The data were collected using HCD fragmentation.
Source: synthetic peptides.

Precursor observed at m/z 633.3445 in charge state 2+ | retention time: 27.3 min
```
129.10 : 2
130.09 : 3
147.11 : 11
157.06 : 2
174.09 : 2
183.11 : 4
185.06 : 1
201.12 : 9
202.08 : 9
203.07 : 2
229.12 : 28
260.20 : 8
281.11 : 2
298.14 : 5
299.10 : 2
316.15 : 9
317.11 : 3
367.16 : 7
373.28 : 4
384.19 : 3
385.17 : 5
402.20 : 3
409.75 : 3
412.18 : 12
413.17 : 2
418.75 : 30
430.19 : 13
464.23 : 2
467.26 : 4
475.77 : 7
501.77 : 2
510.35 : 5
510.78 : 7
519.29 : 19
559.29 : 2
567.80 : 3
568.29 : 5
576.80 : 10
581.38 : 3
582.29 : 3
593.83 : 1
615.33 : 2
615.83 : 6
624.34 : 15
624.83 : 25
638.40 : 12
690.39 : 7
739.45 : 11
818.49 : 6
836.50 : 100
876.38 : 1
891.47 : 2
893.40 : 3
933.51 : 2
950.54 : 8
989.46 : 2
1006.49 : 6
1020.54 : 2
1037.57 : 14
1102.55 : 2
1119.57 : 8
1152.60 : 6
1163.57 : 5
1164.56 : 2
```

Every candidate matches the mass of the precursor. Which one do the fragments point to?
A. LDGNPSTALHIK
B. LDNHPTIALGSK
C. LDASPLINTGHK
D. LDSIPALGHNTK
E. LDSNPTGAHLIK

Answer: E, LDSNPTGAHLIK. Count of matched b and y ions: 10 for A, 7 for B, 7 for C, 10 for D and 20 for E.

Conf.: 0.99
Ion assignments:
y1-H2O: 129.10
y1-NH3: 130.09
y1: 147.11
int. SN-CO: 174.09
int. DS-H2O: 185.06
a2: 201.12
int. SN: 202.08
int. DS: 203.07
b2: 229.12
y2: 260.20
b3-H2O: 298.14
int. DSN-H2O: 299.10
b3: 316.15
int. DSN: 317.11
y3: 373.28
a4: 402.20
y8-H2O++: 409.75
b4-H2O: 412.18
b4-NH3: 413.17
y8++: 418.75
b4: 430.19
int. PTGAH: 464.23
y9-NH3++: 467.26
y9++: 475.77
y10-NH3++: 510.78
y10++: 519.29
y11-H2O++: 567.80
y11-NH3++: 568.29
y11++: 576.80
y5: 581.38
parent-H2O++: 624.34
parent-NH3++: 624.83
y6: 638.40
y7: 739.45
y8-H2O: 818.49
y8: 836.50
b9-NH3: 876.38
b9: 893.40
y9-NH3: 933.51
y9: 950.54
b10-NH3: 989.46
b10: 1006.49
y10-NH3: 1020.54
y10: 1037.57
b11-NH3: 1102.55
b11: 1119.57
y11: 1152.60